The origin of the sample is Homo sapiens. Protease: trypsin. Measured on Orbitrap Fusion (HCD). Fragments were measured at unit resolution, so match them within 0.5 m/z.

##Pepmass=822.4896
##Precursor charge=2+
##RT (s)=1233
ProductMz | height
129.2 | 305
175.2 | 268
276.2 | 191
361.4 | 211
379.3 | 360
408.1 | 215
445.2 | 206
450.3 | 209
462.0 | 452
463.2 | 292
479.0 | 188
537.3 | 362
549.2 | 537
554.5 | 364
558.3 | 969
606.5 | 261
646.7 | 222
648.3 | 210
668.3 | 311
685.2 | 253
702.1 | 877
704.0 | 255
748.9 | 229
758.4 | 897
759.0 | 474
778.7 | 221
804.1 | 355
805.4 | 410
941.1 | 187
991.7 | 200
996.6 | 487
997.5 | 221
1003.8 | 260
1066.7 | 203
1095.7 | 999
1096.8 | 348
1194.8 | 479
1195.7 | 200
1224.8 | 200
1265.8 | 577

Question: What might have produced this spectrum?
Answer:
1) KLHAVVETLVNHRK, near certain, 99%

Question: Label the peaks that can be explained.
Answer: y4 554.5, y8 996.6, y9 1095.7, y10 1194.8, y11 1265.8, y12 2+ 702.1, y13 2+ 758.4, b3 379.3, b4 450.3, b6 648.3, b9 991.7, y1-H2O 129.2, b3-H2O 361.4, y8 isotope 997.5, y9 isotope 1096.8, y10 isotope 1195.7